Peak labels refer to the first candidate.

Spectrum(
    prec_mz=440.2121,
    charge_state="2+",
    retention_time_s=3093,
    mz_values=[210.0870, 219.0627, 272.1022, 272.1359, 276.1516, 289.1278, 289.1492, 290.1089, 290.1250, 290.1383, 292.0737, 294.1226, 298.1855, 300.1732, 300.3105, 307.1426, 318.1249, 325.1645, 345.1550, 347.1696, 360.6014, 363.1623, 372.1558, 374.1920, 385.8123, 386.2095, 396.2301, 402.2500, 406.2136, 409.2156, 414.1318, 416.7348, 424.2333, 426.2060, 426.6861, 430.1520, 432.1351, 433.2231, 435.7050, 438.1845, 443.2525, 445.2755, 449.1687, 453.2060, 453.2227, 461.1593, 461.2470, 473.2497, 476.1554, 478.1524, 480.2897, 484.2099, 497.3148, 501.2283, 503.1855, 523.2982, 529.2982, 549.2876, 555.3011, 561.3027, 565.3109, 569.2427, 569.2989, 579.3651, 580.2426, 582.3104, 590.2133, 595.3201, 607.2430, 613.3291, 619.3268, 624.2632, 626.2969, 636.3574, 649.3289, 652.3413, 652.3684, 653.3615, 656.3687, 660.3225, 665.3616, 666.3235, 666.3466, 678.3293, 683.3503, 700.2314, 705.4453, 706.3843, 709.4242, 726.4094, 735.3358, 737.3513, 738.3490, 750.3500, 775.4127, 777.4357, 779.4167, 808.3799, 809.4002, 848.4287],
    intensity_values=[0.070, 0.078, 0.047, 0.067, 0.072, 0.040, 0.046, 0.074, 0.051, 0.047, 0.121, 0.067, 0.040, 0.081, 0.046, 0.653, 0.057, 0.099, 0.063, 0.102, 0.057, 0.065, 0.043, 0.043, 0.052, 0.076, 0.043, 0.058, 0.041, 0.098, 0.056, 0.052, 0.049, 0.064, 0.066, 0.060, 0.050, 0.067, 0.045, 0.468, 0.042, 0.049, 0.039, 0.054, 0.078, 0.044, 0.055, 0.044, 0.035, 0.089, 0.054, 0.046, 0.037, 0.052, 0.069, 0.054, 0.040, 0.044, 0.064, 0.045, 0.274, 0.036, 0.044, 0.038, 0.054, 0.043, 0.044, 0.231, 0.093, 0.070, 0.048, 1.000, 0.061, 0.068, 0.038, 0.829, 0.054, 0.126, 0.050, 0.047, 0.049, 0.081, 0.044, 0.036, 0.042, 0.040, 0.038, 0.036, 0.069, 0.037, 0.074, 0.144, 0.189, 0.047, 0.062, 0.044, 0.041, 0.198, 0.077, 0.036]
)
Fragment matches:
- y2 +C[+57.0215]K, 307.1426
- y3 +M, 438.1845
- y4 +W, 624.2632
- y5 +I, 737.3513
- y6 +A, 808.3799
- y4-NH3, 607.2430
- b4-H2O, 424.2333
Plausible peptides:
1. AAIWMC[+57.0215]K, probability 99%
Modifications: carbamidomethylation on C6 | Chemical formula: C39H62N10O9S2 | Monoisotopic mass: 878.4143 Da | Bond coverage: 5 of 6 | Protein match: 5-demethoxyubiquinone hydroxylase, mitochondrial (coq7, O74826) | Position in protein: 208-214 | Organism: Schizosaccharomyces pombe | Precursor neutral mass: 878.410 Da

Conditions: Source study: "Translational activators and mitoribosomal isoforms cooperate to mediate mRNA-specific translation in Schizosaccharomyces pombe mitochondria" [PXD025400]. The sample was sourced from Schizosaccharomyces pombe 927. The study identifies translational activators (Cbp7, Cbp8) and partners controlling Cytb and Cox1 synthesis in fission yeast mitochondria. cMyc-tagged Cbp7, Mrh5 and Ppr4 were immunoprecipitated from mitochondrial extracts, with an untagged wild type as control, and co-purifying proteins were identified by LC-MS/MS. Sample conditions: material: mitochondria; extract: anti-cMyc immunoprecipitate. Cleaved with trypsin. Which instrument? timsTOF Pro.